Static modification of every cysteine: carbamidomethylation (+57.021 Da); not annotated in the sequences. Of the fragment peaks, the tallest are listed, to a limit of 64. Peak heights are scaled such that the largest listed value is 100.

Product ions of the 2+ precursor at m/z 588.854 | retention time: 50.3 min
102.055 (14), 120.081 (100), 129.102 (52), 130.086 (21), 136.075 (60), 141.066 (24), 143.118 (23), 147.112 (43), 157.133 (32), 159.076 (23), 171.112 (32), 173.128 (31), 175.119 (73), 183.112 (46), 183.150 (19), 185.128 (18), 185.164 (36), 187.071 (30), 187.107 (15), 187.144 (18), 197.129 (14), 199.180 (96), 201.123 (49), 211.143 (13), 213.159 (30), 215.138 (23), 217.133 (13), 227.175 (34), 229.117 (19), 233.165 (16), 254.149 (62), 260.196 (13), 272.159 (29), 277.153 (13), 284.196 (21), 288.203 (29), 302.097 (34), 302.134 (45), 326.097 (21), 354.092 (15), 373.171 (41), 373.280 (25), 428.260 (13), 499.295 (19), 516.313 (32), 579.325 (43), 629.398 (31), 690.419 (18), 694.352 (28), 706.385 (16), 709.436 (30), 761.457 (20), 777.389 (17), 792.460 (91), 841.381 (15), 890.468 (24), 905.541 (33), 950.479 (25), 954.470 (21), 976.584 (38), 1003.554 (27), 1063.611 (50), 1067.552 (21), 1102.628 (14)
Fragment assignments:
175.119 → y1
288.203 → y2
516.313 → y4
629.398 → y5
792.460 → y6
905.541 → y7
976.584 → y8
1063.611 → y9
201.123 → b2
272.159 → b3
183.112 → b2-H2O
254.149 → b3-H2O
173.128 → a2
102.055 → imm. E
136.075 → imm. Y
Top hit: ISAIYLVELR
Reliability: 0.99
Not ruled out: none
Modified residues: none
Monoisotopic mass: 1175.6914 Da
Bonds covered: 8 of 9
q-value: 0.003
Observed mass: 1175.693 Da
Residues the ladder does not order: V7-E8

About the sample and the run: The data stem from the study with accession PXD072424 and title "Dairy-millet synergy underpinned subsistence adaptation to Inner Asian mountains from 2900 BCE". The sample: organism: Homo sapiens; material: dental calculus; extract: EDTA demineralization, FASP tryptic digest. The proteins underwent trypsin digestion. Instrument of acquisition: Q Exactive HF.